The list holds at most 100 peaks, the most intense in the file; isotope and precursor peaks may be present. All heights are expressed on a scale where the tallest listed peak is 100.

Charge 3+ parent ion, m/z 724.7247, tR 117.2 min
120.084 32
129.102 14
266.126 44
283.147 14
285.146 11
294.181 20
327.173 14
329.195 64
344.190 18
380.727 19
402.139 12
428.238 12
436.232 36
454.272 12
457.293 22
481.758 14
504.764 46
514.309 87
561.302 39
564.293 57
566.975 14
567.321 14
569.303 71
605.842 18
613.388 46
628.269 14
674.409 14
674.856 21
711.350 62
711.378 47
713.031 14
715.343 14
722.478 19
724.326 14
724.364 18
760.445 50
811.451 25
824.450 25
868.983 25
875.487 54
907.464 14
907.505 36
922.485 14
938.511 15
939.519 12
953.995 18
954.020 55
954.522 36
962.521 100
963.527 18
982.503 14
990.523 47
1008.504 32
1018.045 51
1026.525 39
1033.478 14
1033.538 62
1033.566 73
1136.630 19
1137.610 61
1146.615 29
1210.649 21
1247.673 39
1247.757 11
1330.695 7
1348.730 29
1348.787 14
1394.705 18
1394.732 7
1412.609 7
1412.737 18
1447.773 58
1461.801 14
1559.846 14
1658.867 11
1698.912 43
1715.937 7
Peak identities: 329.195 y3; 457.293 y4; 514.309 y5; 613.388 y6; 760.445 y7; 380.727 y7^2; 875.487 y8; 962.521 y9; 481.758 y9^2; 1033.538 y10; 1146.615 y11; 1247.673 y12; 1348.730 y13; 674.856 y13^2; 1461.801 y14; 868.983 y16^2; 954.020 y18^2; 1018.045 y19^2; 266.126 b2; 436.232 b4; 564.293 b5; 711.350 b6; 824.450 b7; 1026.525 b9; 1210.649 b11; 605.842 b11^2; 1412.737 b13; 1658.867 b15; 922.485 b17^2; 1330.695 y13-H2O; 907.464 b8-H2O; 504.764 b9-H2O^2; 561.302 b10-H2O^2; 1394.705 b13-H2O; 990.523 b19-H2O^2; 120.084 imm. F; 954.522 y18^2 isotope; 963.527 y9 isotope
Top hit: HQAVQFLTTLASDFVGKPGR
Assignment confidence: 99%
Formula: C98H154N28O28
Calculated mass: 2171.1487 Da
Explained intensity: 62%
Bonds covered: 16 of 19
Species: Fasciola hepatica
Measured neutral mass: 2171.152 Da

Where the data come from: The sample was obtained from Fasciola hepatica. Sample conditions: material: extracellular vesicles from excretory-secretory products; time: adult stage, 5 h culture; extract: gravity flow dialysis isolation. The protease used was trypsin.